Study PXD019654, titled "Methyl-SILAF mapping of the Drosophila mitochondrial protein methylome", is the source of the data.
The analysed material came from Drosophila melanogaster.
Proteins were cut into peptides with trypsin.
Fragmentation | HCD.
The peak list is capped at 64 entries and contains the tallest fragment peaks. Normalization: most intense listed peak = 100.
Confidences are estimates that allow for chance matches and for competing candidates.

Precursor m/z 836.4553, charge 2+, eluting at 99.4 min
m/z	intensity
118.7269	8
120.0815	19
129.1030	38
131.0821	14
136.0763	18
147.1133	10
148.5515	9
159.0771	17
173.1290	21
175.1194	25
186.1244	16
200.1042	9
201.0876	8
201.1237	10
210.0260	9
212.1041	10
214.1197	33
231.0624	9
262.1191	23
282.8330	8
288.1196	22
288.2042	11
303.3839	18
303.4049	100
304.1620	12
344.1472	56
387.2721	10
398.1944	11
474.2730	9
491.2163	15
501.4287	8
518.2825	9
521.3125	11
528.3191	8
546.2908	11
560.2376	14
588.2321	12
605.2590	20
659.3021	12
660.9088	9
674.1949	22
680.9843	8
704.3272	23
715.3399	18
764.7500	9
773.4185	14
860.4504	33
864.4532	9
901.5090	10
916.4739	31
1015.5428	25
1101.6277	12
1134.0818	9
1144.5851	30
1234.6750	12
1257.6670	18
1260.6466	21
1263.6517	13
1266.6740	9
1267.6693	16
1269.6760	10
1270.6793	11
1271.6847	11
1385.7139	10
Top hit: KSAQLEVGDEIDVIR, probability 99%
PTMs: none
Calculated mass: 1670.8839 Da
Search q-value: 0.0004
Organism: Drosophila melanogaster
Neutral mass: 1670.896 Da
Order taken from the database: K1-A3, G8-D12
Peak annotations:
  175.1194 y(1)
  288.2042 y(2)
  387.2721 y(3)
  528.3191 b(5)
  916.4739 y(8)
  1015.5428 y(9)
  1144.5851 y(10)
  1257.6670 y(11)
  1385.7139 y(12)